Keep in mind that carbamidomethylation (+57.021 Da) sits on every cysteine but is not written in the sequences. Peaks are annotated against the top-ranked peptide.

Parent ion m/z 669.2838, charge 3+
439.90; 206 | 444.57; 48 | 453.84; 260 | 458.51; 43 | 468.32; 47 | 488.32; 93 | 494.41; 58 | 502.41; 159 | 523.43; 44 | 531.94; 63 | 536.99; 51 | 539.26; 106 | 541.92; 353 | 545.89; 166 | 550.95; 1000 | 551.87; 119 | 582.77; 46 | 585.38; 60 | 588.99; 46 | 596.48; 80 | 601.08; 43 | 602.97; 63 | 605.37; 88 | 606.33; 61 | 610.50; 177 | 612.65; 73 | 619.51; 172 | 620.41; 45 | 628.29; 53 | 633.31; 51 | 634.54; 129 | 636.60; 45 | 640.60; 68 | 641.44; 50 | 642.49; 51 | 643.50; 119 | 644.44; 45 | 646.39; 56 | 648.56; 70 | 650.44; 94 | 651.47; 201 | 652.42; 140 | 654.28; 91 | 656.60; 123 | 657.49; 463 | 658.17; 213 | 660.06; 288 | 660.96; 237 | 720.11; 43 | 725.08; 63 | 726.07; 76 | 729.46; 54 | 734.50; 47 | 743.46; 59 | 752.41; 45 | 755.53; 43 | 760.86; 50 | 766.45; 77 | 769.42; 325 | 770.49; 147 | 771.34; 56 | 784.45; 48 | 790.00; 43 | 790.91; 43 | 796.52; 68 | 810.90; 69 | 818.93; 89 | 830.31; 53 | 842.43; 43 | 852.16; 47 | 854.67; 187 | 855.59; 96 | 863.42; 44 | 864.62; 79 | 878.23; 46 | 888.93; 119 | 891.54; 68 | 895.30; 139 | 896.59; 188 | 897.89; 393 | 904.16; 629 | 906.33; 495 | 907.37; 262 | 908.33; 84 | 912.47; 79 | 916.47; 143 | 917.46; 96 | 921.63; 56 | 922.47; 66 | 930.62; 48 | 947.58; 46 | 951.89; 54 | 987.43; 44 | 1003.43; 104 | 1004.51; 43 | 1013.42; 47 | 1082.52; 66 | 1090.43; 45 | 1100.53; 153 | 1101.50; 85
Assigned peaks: 453.84 (b7++), 468.32 (y4+), 502.41 (y9++ or b8++), 539.26 (y5+), 545.89 (b9++), 550.95 (y10++), 610.50 (b10-H2O++), 619.51 (b10++), 769.42 (y7+), 770.49 (y7+ 13C), 906.33 (b7+), 907.37 (b7+ 13C), 916.47 (y8+), 917.46 (y8+ 13C), 1003.43 (b8+ or y9+), 1090.43 (b9+), 1100.53 (y10+), 1101.50 (y10+ 13C)
ID: YDSHCGWPSFTEAYGTK 0.99
Formula: C90H120N22O29S | Intensity explained: 33% | Precursor neutral mass: 2004.830 Da

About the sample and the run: The origin of the sample is Magallana gigas. Sample details: material: gill mitochondria; extract: phosphoprotein-enriched mitochondrial proteins. Digestion: trypsin. The fragment scans are low resolution (about ±0.5 m/z).